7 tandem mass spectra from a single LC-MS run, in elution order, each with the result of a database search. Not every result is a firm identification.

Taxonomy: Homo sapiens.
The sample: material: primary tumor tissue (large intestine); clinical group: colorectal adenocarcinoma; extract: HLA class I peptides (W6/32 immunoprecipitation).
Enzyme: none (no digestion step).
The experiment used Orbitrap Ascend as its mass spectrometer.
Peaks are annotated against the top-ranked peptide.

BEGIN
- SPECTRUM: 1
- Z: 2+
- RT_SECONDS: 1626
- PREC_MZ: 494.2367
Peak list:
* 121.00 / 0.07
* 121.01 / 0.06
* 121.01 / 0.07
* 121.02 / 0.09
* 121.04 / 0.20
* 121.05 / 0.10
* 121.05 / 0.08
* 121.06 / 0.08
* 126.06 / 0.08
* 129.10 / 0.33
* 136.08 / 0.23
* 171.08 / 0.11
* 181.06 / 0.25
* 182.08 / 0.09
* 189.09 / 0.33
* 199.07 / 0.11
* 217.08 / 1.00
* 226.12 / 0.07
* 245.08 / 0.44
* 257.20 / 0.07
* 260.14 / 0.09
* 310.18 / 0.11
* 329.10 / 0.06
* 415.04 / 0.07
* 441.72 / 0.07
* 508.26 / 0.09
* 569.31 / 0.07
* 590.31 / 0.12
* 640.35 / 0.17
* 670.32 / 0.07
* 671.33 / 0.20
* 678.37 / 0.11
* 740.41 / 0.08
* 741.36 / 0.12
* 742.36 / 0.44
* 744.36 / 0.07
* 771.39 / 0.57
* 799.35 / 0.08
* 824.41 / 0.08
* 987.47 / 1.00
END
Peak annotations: 182.08 (y1 +Y) | 310.18 (y2 +K) | 569.31 (y4 +MK) | 640.35 (y5 +A) | 771.39 (y6 +M) | 217.08 (b2 +SE) | 441.72 (y7-H2O²⁺) | 199.07 (b2-H2O) | 189.09 (a2) | 987.47 (parent) | 136.08 (immonium Y)
Candidate: SEMAMKKY - 0.99
Error: +2.3 ppm
Explained intensity: 50%
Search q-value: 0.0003
Source protein: GMP reductase 2 (GMPR2, Q9P2T1)

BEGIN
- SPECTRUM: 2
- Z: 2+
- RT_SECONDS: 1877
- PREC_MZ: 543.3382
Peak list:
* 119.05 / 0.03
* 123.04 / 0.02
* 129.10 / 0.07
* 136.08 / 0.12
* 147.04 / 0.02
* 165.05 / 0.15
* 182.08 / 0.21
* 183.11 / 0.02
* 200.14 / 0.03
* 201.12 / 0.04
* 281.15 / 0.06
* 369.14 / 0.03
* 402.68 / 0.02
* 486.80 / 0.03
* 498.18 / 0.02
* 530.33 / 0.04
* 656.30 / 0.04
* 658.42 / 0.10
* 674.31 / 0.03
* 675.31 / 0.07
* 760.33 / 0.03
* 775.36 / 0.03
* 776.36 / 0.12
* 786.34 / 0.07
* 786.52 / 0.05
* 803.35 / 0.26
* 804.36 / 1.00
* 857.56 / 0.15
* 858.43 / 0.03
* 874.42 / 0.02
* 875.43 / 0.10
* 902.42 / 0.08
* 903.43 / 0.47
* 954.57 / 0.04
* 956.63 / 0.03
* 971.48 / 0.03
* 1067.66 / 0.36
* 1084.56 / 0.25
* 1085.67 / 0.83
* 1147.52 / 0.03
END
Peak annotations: 530.33 (y4) | 658.42 (y5 +K) | 786.52 (y6 +K) | 857.56 (y7 +A) | 956.63 (y8 +V) | 954.57 (b8) | 201.12 (a2) | 1085.67 (parent)
Candidate: EVAKKIREL - 0.90
Error: +1.3 ppm
Explained intensity: 25%
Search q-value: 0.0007
Source protein: E3 ubiquitin-protein ligase HERC2 (HERC2, O95714)

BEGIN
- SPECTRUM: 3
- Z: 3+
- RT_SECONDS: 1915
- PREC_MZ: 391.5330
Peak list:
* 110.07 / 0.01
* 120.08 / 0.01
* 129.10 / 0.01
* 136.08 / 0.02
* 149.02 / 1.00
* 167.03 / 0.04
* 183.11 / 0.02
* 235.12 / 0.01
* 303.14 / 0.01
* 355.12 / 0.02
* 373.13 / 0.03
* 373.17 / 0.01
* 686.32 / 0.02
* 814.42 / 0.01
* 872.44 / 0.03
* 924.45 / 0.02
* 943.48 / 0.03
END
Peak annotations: 686.32 (y5) | 814.42 (y6 +K) | 110.07 (immonium H)
Candidate: MVQKHMRGW - 0.90
Error: +2.5 ppm
Explained intensity: 3%
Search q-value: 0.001
Source protein: Unconventional myosin-Vc (MYO5C, Q9NQX4)

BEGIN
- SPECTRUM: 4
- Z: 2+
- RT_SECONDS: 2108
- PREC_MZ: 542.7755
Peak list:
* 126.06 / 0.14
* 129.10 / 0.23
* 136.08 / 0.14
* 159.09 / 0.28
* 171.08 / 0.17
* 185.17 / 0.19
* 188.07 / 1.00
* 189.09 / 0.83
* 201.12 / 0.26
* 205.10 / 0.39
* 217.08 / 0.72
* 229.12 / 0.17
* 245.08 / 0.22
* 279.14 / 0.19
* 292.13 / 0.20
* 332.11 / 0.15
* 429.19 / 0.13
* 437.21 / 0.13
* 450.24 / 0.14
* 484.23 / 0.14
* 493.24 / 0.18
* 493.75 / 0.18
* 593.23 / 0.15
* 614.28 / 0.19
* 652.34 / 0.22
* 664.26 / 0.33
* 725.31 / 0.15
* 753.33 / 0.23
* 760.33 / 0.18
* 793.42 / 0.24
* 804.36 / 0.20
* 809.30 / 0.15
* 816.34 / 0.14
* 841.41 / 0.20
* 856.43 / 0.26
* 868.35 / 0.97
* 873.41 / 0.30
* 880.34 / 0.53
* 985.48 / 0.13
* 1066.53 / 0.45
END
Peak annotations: 205.10 (y1 +W) | 292.13 (y2 +S) | 429.19 (y3 +H) | 856.43 (y7) | 985.48 (y8 +E) | 493.24 (y8²⁺) | 229.12 (b2 +VE) | 793.42 (b7) | 484.23 (y8-H2O²⁺) | 201.12 (a2) | 159.09 (immonium W)
Candidate: VEEKAVHSW - 0.99
Error: +1.4 ppm
Explained intensity: 21%
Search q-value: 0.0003
Source protein: Coiled-coil domain-containing protein 71 (CCDC71, Q8IV32)

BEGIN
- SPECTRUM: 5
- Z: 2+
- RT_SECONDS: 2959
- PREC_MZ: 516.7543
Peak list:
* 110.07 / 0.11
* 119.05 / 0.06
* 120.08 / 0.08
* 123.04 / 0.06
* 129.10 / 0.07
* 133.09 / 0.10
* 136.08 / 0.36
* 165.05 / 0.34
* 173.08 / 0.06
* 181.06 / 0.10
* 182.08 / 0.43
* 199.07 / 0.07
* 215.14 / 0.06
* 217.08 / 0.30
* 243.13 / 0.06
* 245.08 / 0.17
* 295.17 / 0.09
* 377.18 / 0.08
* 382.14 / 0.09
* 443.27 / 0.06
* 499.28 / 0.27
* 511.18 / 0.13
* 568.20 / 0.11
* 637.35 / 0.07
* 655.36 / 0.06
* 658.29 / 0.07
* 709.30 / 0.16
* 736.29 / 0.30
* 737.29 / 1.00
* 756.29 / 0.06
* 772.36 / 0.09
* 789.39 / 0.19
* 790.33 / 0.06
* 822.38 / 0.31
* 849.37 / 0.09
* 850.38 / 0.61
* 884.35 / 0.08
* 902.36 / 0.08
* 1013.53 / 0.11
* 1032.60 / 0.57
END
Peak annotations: 245.08 (b2 +DE) | 658.29 (b5 +YLH) | 217.08 (a2) | 110.07 (immonium H) | 136.08 (immonium Y)
Candidate: DEYLHDKL - 0.70
Probably mixed in: DEHEGPALY, charge 2, m/z 515.73; its peaks: 182.08 (y1) | 295.17 (y2) | 382.14 (b3) | 511.18 (b4) | 568.20 (b5) | 736.29 (b7) | 849.37 (b8)

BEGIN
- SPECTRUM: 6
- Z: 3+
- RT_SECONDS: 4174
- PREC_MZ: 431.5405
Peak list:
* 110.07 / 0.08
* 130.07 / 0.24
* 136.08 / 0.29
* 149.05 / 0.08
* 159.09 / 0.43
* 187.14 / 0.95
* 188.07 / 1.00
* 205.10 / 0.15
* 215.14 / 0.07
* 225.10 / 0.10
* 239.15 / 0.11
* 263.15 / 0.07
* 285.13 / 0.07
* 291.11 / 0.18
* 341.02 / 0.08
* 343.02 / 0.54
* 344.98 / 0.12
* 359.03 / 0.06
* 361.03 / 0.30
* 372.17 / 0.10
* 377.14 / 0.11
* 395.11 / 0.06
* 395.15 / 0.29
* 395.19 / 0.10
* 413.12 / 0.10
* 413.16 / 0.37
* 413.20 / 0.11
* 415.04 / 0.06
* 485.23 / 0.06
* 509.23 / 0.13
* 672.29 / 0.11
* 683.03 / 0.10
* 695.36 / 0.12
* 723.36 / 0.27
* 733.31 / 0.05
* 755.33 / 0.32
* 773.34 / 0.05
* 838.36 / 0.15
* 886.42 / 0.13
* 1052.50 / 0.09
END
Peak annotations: 205.10 (y1 +W) | 215.14 (b2 +TI) | 723.36 (b6) | 886.42 (b7 +Y) | 485.23 (b8-H2O²⁺) | 187.14 (a2) | 695.36 (a6) | 372.17 (internal-SHF) | 509.23 (internal-SHFH) | 110.07 (immonium H) | 136.08 (immonium Y) | 159.09 (immonium W)
Candidate: TISHFHYTTW - 0.90
Error: +0.8 ppm
Explained intensity: 36%
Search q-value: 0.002
Source protein: Tyrosine-protein phosphatase non-receptor type 2 (PTPN2, P17706)

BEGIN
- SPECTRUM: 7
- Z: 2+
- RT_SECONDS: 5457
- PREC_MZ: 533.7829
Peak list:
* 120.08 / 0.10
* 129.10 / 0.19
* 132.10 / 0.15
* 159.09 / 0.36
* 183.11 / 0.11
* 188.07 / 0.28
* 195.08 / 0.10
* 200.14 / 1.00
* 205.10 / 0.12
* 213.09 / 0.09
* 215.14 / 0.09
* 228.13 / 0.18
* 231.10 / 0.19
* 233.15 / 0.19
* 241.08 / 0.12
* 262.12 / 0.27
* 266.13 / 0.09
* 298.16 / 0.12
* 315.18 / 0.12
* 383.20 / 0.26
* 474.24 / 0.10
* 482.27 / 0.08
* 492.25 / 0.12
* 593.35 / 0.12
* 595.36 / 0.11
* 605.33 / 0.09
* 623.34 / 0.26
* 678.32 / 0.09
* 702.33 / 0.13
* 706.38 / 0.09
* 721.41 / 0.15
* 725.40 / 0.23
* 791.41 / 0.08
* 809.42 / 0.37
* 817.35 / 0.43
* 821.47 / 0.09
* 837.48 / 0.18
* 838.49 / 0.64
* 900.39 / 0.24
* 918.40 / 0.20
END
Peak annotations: 205.10 (y1 +W) | 262.12 (y2 +G) | 492.25 (b4) | 605.33 (b5 +I) | 706.38 (b6 +T) | 474.24 (b4-H2O) | 120.08 (immonium F) | 159.09 (immonium W)
Candidate: ESKFITVGW - 0.99
Error: +1.6 ppm
Explained intensity: 16%
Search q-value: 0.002
Source protein: Elongator complex protein 1 (ELP1, O95163)
Probably mixed in: NIIELVHQV, charge 2, m/z 532.81; its peaks: 228.13 (b2) | 383.20 (y3) | 482.27 (y4) | 595.36 (y5) | 837.48 (y7)